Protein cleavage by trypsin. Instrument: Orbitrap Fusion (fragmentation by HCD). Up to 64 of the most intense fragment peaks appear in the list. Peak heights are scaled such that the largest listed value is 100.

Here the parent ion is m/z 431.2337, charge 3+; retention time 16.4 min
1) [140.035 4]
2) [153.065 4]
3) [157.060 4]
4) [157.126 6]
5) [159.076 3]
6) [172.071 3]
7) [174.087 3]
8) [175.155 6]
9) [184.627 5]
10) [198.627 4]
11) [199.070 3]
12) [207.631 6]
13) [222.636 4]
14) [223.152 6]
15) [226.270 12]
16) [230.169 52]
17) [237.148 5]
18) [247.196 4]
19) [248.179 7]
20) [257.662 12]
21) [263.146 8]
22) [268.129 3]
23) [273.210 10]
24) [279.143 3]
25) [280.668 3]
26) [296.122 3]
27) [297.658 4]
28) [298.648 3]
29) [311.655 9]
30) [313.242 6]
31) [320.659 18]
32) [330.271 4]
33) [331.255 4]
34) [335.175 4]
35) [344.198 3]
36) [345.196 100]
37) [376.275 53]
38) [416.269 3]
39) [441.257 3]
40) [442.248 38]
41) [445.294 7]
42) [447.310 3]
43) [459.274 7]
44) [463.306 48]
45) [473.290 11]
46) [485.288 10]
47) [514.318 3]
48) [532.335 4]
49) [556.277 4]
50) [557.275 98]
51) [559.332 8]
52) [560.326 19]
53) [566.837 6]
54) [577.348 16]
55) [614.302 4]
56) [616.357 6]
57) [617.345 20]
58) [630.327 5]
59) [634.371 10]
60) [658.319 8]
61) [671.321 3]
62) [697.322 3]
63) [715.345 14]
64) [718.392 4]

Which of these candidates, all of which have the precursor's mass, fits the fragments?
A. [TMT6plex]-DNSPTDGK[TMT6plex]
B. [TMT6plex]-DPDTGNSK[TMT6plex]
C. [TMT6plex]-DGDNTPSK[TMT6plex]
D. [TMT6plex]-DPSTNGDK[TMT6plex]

B = [TMT6plex]-DPDTGNSK[TMT6plex].

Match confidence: almost certain, 99%
Labelled peaks: y1 = 376.275, y2 = 463.306, y3 = 577.348, y4 = 634.371, b1 = 345.196, b2 = 442.248, b3 = 557.275, b4 = 658.319, b5 = 715.345, y2-H2O = 445.294, y2-H2O(2+) = 223.152, y3-H2O = 559.332, y3-NH3 = 560.326, y4-H2O = 616.357, y4-NH3 = 617.345, y5-NH3 = 718.392, a4 = 630.327, internal-TG = 159.076, internal-GN = 172.071, intact tag = 230.169